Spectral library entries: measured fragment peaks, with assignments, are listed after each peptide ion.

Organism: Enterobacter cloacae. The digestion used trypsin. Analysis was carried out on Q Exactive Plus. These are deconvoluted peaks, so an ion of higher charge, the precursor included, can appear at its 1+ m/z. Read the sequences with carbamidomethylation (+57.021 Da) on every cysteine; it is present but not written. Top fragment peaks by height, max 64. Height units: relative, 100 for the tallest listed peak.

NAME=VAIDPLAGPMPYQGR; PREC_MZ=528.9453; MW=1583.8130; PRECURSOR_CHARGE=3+
  Ion m/z      Int. assignment
  620.317       100        y5
  737.422        25        b8
  905.434        16        y8
  848.412        13        y7
  976.468        12        y9
  523.264        10        y4
  751.359         8        y6
  624.336         7
  171.113         7        b2
  609.363         7        b6
  143.118         6        a2
  183.150         6 int. PL-CO
  496.278         6        b5
  282.183         5  int. PLA
  360.200         5        y3
  211.145         5   int. PL
  201.106         5 int. PM-CO
  680.402         5        b7
  155.082         5   int. GP
  175.120         4        y1
  399.225         4        b4
  603.290         4    y5-NH3
  397.210         3 int. AIDP
  120.081         3
  153.103         3    b2-H2O
 1186.608         3       y11
  136.076         3    imm(Y)
  326.174         3  int. IDP
  127.087         3 int. GP-CO
  130.066         3
  567.313         3
  233.129         3 int. PY-CO
  389.183         2  int. PYQ
  828.406         2
  438.271         2
  638.354         2
  300.156         2  int. AID
  229.101         2   int. PM
  339.204         2 int. PLAG
  510.300         2
  261.125         2   int. PY
  129.103         2
  157.134         2
  553.300         1
  115.087         1
  226.120         1  int. AGP
  232.141         1        y2
  454.228         1
  213.088         1   int. DP
  509.312         1
  159.092         1
 1089.551         1       y10
  343.171         1    y3-NH3
  158.093         1    y1-NH3
  197.129         1
  231.097         1
  203.102         1
How sure: high

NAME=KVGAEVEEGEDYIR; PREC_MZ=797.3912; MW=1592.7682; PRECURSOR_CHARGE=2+
  Ion m/z      Int. assignment
 1366.617       100       y12
  129.103        72
 1465.675        38       y13
 1010.449        36        y8
 1109.511        31        y9
  451.267        23        y3
 1575.765        21
  752.356        20        y6
  175.119        19        y1
  881.400        18        y7
 1238.557        17       y10
  775.947        11
 1368.641        11
  183.149        10
 1309.589         8       y11
  357.177         8 int. VGAE
  228.171         7        b2
  136.075         7    imm(Y)
 1143.507         7       b11
  780.341         6
  566.297         5        y4
  110.071         5
  210.159         5    b2-H2O
  258.109         5  int. GAE
  584.339         5        b6
  556.343         5        a6
  842.420         5        b8
  765.869         4
  129.066         3   int. GA
  352.164         3
  159.091         3
  457.277         3        a5
 1306.588         3       b12
  766.357         3
  356.230         3        b4
  713.382         3        b7
  200.176         3        a2
  485.273         2        b5
  992.442         2    y8-H2O
  171.113         2
  158.092         2    y1-NH3
  763.320         2
  754.384         2
  185.092         2
  738.342         2
  724.335         2 y13-H2O^2
  562.289         2
  599.274         2
  629.415         2
  147.113         2
  329.183         2
  211.144         2    b2-NH3
  221.037         2
  163.883         2
  353.469         2
  337.973         1
  155.118         1
  116.246         1
How sure: high

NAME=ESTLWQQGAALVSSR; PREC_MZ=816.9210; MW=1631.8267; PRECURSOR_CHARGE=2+
  Ion m/z      Int. assignment
 1016.550       100       y10
 1202.631        83       y11
  888.491        79        y9
  760.433        71        y8
  300.120        35    b3-H2O
  349.185        30        y3
  999.524        23   y10-NH3
  159.092        21    imm(W)
  318.130        18        b3
  413.204        17    b4-H2O
  632.374        16        y6
  175.119        16        y1
  448.253        16        y4
  136.076        14
 1185.607        14
  355.071        13
  599.281        13    b5-H2O
  561.340        12        y5
  120.081        12
  871.470        10    y9-NH3
  703.419        10
  299.060         9
  431.217         9        b4
  169.134         8
  385.210         8
  785.449         8
  881.461         7
  315.145         7   int. WQ
  197.129         7 int. TL-H2O
  127.087         7
  129.103         7
  282.110         7
  357.069         7
 1315.713         6       y12
  403.220         6        a4
  203.121         6
  981.516         6
  264.098         5
  300.171         5   int. LW
  183.113         5
  640.429         5
  298.119         5
  199.072         4    b2-H2O
  617.295         4        b5
  215.140         4   int. TL
  571.288         4
  141.102         4
  240.096         4
 1551.856         4
  268.166         4
 1312.684         4
  395.192         4
  244.093         4
  262.151         4        y2
  239.096         4
  216.098         4
  499.775         3 y10-H2O^2
  187.144         3 int. TL-CO
  171.076         3
  552.280         3
  357.178         3
  167.056         3
  200.139         3
  998.542         3   y10-H2O
How sure: high

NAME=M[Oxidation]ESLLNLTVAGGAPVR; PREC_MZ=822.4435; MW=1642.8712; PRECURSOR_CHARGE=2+
  Ion m/z      Int. assignment
 1054.604       100       y11
  827.478        77        y9
  627.359        50        y7
 1167.693        50       y12
  940.563        39       y10
  277.086        33        b2
  726.434        27        y8
  129.103        26
  556.323        26        y6
  364.118        25        b3
  175.120        24        y1
 1280.780        21       y13
  459.193        20    b4-H2O
  136.076        20
 1367.809        19       y14
  120.082        18
  346.108        17    b3-H2O
  371.241        12        y3
  127.086        10
  147.113         8
  562.283         8
  201.124         7   int. SL
  249.093         7        a2
  338.183         7
  173.129         7 int. SL-CO
  231.114         7
  259.075         7    b2-H2O
  449.209         6        a4
  643.318         6
  477.206         6        b4
  704.330         6        b6
  213.087         6  b2-CH4SO
  249.124         6
  185.092         6
  228.135         6   int. LN
  790.408         6
 1102.482         5
  817.427         5        b7
  764.375         5
  159.092         5
  499.298         5        y5
  401.218         5
  183.114         5 int. SL-H2O
  200.140         5 int. LN-CO
  354.216         5    y3-NH3
  244.094         5
  312.156         5
  169.133         4
  779.419         4
  277.115         4
  442.279         4        y4
  215.140         4   int. LT
  133.043         4
  270.109         4
  887.428         4
  327.207         4
  675.361         4
  373.155         4
  572.278         3    b5-H2O
 1037.576         3   y11-NH3
  272.171         3
  130.065         3
  185.129         3
  185.166         3
How sure: high

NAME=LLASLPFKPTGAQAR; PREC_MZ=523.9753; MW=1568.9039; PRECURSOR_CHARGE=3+
  Ion m/z      Int. assignment
  187.108       100
  832.480        83
  700.377        67        y7
  719.396        55
  590.353        46
 1072.595        44       y10
  215.103        40
  129.103        31
  199.181        25        a2
  136.076        24
 1343.750        23       y13
  301.058        18
  215.139        15
  828.473        15        y8
  814.469        14
  376.221        14
  243.135        14
  175.120        12        y1
  110.072        12
  373.224        11  int. PFK
 1250.669        11
  227.176        11        b2
  120.081        10    imm(F)
  489.306        10
  245.129         8
 1456.834         8       y14
  254.150         8 int. LAS-H2O
  217.134         8
  147.113         7
  235.120         6
  803.429         6
  218.152         6
  328.188         6
  127.087         6
  610.344         6
  201.124         5
  539.307         5
  130.087         5
  632.405         5
  169.098         5
  319.199         5
 1185.683         4       y11
  173.129         4
  142.087         4
 1272.710         4       y12
  276.172         4
  460.256         4
  919.505         4
  157.134         4
  419.035         4
  603.329         4        y6
  975.535         4        y9
  326.172         4
  607.323         3
  528.786         3
 1153.622         3
  358.210         3
  171.113         3
  159.077         3
  185.165         3
  848.470         3
  300.063         3
  185.129         3
  272.160         3  int. LAS
How sure: high

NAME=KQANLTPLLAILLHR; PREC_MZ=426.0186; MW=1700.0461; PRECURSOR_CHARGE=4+
  Ion m/z      Int. assignment
  835.553       100        y7
  722.469        79        y6
  183.150        57 int. PL-CO
  555.326        56        b5
  211.145        48   int. PL
  651.432        42        y5
  538.359        37
 1045.690        36        y9
  948.637        31        y8
  442.242        26        b4
  395.266        21 int. PLLA
  312.179        21        y2
  175.119        21        y1
  324.229        20  int. PLL
  610.367        19
  656.373        14        b6
  527.331        11        a5
  639.351         9    b6-NH3
  298.213         8  int. LLA
  129.103         8
  508.353         8 int. PLLAI
  199.181         7 int. LL-CO
  185.129         6   int. LA
  510.305         6
  152.107         5
  295.153         5    y2-NH3
  227.176         5   int. LL
  367.271         4
  408.191         4
  157.134         4 int. LA-CO
  282.181         4
  444.295         4
  269.161         4  b5-H2O^2
  594.331         4
  538.347         3        y4
  411.297         3 int. LLAI
  299.172         3  int. ANL
  297.175         3
  314.147         3  int. QAN
  328.199         3        b3
  240.134         3    b2-NH3
  252.146         3
  197.165         3
  311.172         3    b3-NH3
  480.357         3
  186.088         3   int. AN
  576.315         3
  621.439         3 int. PLLAIL
  638.363         3    b6-H2O
  818.523         3    y7-NH3
  408.237         2    y3-NH3
  239.151         2    b2-H2O
  735.414         2    b7-H2O
  200.103         2   int. QA
  380.194         2
  213.135         2      y3^2
  537.318         2    b5-H2O
  521.276         2
  707.424         2
  961.587         2    b9-H2O
  493.280         2
  228.135         2   int. NL
  520.291         2
  705.447         1    y6-NH3
How sure: high